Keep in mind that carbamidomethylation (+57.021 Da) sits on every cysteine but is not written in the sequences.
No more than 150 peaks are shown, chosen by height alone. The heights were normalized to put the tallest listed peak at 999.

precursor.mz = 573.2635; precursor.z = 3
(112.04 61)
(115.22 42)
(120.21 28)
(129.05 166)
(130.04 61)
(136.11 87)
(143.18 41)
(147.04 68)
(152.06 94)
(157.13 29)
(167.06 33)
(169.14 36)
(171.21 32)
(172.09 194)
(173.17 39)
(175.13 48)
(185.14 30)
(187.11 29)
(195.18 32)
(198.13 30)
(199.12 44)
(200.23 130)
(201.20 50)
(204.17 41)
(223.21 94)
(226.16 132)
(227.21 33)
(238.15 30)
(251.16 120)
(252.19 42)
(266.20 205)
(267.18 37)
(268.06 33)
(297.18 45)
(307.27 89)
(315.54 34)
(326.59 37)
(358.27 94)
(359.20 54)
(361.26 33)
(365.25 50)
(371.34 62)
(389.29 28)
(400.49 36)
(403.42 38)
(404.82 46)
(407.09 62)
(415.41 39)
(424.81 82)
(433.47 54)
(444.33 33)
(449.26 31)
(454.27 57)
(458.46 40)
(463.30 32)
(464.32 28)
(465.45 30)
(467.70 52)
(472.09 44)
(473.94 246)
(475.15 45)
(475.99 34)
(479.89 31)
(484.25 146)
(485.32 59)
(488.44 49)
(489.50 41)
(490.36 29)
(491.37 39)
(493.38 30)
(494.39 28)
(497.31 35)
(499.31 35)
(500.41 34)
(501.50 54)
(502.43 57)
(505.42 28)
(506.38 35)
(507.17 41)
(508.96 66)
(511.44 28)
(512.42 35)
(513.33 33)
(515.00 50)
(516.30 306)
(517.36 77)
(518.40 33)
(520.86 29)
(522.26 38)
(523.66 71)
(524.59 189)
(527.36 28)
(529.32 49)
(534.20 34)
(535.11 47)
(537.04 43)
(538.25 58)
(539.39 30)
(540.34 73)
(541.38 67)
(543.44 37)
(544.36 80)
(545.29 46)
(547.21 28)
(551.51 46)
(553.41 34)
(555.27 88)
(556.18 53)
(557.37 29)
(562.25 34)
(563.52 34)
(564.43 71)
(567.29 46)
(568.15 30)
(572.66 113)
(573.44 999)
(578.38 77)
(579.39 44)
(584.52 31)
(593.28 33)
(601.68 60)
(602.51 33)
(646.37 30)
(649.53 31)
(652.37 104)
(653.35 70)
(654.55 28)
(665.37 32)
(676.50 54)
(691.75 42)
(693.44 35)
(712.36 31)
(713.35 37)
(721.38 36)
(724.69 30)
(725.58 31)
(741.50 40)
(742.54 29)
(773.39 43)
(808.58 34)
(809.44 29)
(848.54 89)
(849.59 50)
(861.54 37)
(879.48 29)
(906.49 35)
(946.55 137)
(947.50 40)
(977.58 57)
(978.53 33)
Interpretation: HIPPAPQASS[Phospho]PTFCK
Assignment confidence: 55%
Could also be: HIPPAPQAS[Phospho]SPTFCK [40%]
These differ only in where the modification sits.
Species: Homo sapiens
Peak labels, taking the likeliest candidate: {"516.30": "b5+", "129.05": "y1-H2O+", "251.16": "b2+", "652.37": "y5+", "223.21": "a2+", "307.27": "b6++ or y2+", "555.27": "y4+", "517.36": "b5+ M+1", "147.04": "y1+", "371.34": "b7++", "454.27": "y3+", "741.50": "b7+", "721.38": "y6-H3PO4+", "553.41": "y9++"}

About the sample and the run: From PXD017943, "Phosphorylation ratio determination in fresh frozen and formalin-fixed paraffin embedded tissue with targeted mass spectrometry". Species of origin: Homo sapiens. Sample conditions: material: fresh frozen brain tissue; clinical group: normal brain. The experiment used Orbitrap Fusion Lumos as its mass spectrometer. MS2 resolution: low (0.5 m/z tolerance).